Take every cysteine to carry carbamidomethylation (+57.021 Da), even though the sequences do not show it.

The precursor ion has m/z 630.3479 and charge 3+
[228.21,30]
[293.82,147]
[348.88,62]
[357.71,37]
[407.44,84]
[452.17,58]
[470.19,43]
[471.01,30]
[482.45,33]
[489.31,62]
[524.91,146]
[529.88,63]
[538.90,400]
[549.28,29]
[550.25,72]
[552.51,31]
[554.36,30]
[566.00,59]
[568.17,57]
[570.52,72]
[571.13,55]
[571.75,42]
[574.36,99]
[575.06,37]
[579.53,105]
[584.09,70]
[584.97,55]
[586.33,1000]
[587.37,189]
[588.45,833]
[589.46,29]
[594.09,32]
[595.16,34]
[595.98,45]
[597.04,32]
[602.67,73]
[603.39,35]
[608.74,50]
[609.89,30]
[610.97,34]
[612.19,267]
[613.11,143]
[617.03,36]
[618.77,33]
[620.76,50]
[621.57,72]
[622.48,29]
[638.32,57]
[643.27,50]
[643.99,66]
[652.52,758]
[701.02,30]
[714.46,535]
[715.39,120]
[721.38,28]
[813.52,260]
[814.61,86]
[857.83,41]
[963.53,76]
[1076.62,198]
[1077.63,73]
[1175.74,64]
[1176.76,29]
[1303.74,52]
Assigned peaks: 228.21 [y2-H2O], 293.82 [b5²⁺], 407.44 [b7²⁺], 538.90 [y9²⁺], 579.53 [y10-H2O²⁺], 586.33 [b5], 587.37 [b5 iso1], 588.45 [y10²⁺], 652.52 [y11²⁺], 714.46 [b6], 715.39 [b6 iso1], 813.52 [b7], 814.61 [b7 iso1], 1076.62 [y9], 1077.63 [y9 iso1], 1175.74 [y10], 1176.76 [y10 iso1], 1303.74 [y11]
Peptide: RNSLDQVVLEVM(+15.99)DKVK 0.85; alternatively other 0.15
PTMs: oxidation on M12; Theoretical neutral mass: 1888.0088 Da; Precursor mass error: +6.9 ppm; Explained intensity: 66%; Cleavages seen: 3 of 15; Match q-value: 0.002; From protein: Protein TESPA1 (TESPA1, A2RU30); Protein positions: 309-324; Neutral mass: 1888.022 Da; Stretches of unproven order: R1-D5, V8-K16

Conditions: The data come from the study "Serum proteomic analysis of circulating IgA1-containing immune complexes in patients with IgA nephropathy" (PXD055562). This sample is of Homo sapiens origin. Experimental condition: material: blood serum. enzyme=trypsin. The spectra were recorded on LTQ Orbitrap Velos. Expect fragment mass errors of up to 0.5 m/z.